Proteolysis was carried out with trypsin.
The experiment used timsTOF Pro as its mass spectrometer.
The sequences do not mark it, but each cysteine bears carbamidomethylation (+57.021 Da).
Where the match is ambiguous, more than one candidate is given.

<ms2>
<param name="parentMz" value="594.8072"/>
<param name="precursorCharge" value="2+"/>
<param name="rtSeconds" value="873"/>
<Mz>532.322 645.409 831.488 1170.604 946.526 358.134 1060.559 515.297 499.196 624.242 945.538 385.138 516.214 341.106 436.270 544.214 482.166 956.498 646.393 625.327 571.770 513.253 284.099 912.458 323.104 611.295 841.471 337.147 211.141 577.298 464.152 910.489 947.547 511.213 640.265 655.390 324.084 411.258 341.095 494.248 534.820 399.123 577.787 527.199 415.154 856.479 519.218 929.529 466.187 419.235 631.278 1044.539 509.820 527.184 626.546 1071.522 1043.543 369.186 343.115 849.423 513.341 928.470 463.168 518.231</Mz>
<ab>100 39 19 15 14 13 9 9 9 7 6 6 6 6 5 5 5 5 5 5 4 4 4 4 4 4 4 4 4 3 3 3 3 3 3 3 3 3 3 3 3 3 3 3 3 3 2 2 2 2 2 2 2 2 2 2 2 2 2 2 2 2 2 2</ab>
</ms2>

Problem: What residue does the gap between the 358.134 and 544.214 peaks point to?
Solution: The match is tryptophan (W): gap 186.080, residue mass 186.079.

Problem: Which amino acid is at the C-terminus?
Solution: Arginine, symbol R.

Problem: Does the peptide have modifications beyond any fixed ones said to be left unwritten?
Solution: No, none.

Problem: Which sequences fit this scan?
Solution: QDNWIPLFR [99%]

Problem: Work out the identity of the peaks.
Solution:
341.106  b3-NH3
358.134  b3
515.297  y4-NH3
527.184  b4-NH3
532.322  y4
544.214  b4
640.265  b5-NH3
645.409  y5
831.488  y6
849.423  b7-H2O
945.538  y7
1043.543  y8-NH3
1044.539  y8-NH3 M+1
1060.559  y8

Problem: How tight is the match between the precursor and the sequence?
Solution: The computed m/z is 594.8116; the error is therefore -7.5 ppm.